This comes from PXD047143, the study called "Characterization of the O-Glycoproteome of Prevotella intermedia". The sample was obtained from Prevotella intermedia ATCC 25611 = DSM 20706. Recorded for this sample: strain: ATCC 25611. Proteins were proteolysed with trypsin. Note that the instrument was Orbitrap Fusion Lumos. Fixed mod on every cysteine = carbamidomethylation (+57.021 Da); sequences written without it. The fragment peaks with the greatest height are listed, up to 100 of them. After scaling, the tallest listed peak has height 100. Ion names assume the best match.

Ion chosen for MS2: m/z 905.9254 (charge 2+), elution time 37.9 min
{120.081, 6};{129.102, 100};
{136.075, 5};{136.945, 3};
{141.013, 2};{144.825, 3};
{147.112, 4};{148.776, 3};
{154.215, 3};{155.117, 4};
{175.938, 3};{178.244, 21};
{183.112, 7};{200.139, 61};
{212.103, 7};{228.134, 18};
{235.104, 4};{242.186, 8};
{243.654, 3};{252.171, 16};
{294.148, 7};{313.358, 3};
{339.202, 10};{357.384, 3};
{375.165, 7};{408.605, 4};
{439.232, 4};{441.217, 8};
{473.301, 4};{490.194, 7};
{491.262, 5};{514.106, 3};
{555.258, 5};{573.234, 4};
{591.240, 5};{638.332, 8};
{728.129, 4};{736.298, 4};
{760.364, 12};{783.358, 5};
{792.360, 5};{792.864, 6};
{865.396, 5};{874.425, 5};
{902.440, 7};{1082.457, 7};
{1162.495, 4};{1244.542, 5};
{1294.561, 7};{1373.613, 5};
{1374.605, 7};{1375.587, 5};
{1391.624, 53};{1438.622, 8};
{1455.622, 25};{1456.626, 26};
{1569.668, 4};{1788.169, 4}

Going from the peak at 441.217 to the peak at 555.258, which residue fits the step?
A difference of 114.041 is observed; it matches asparagine (N), residue mass 114.043.

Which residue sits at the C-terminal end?
K (lysine).

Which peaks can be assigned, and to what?
* 147.112 = y1
* 294.148 = y2
* 441.217 = y3
* 555.258 = y4
* 865.396 = y6
* 1455.622 = y11
* 792.360 = y12^2
* 228.134 = b2
* 129.102 = y1-18
* 491.262 = y4-64
* 638.332 = y5-64
* 902.440 = y7-64
* 1391.624 = y11-64
* 760.364 = y12-64^2
* 783.358 = y12-18^2
* 339.202 = b3-17
* 200.139 = a2
* 375.165 = internal PNY
* 490.194 = internal PNYD
* 591.240 = internal PNYDT
* 120.081 = imm(F)
* 136.075 = imm(Y)
* 792.864 = y12^2+i
* 1456.626 = y11+i

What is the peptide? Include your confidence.
NLKPNYDTYFNFM(ox)K
Match confidence: high

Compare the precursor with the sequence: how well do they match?
Expected m/z 905.9271; deviation -1.9 ppm.

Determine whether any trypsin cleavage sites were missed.
No missed sites.